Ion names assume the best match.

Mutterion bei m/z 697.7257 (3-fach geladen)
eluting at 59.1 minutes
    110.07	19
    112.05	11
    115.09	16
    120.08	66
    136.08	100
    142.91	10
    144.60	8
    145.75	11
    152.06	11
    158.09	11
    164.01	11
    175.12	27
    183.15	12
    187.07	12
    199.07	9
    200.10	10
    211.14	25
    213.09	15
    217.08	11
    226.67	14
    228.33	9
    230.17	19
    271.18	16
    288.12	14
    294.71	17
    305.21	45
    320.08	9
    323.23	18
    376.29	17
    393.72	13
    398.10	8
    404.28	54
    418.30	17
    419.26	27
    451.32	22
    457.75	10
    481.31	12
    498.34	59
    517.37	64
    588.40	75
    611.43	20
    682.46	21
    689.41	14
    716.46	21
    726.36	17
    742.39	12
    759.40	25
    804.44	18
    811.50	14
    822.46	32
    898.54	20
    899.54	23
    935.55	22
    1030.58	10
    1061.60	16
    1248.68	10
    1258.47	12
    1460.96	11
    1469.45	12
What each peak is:
imm. Y: 136.08
y1-NH3+: 158.09
y1+: 175.12
int IP-CO: 183.15
int GE: 187.07
int SE-H2O: 199.07
int AQ: 200.10
int IP: 211.14
int SE: 217.08
y2-NH3+: 271.18
int SEA: 288.12
whole tag: 305.21
a1+: 376.29
b1+: 404.28
y4-NH3+: 481.31
y4+: 498.34
b2+: 517.37
b3+: 588.40
y5+: 611.43
y6+: 682.46
b4+: 716.46
y7+: 811.50
y8+: 898.54
y8+ iso1: 899.54
b7+: 1030.58
y9+: 1061.60
Peptide: [TMTpro]-VLAQQGEYSEAIPILR
Estimated probability: 0.99
Modified residues: a TMTpro tag on the N-terminus
Elemental formula: C88[13C]7H156N22[15N]2O28
Monoisotopic mass: 2090.1696 Da
Precursor mass error: -6.9 ppm
Explained intensity: 57%
Backbone bonds with an ion: 11 of 15
Protein: Peptidyl-prolyl cis-trans isomerase FKBP8 (FKBP8, Q14318)
Species: Homo sapiens
Measured neutral mass: 2090.155 Da

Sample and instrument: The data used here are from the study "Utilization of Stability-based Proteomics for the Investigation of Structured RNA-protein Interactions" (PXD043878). Biological source: Homo sapiens. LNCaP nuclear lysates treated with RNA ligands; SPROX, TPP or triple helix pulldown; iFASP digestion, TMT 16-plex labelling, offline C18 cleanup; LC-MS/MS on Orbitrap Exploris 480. Sample details: strain: LNCaP; material: nuclear lysate. The digesting enzyme was trypsin. These are HCD spectra acquired on Orbitrap Exploris 480.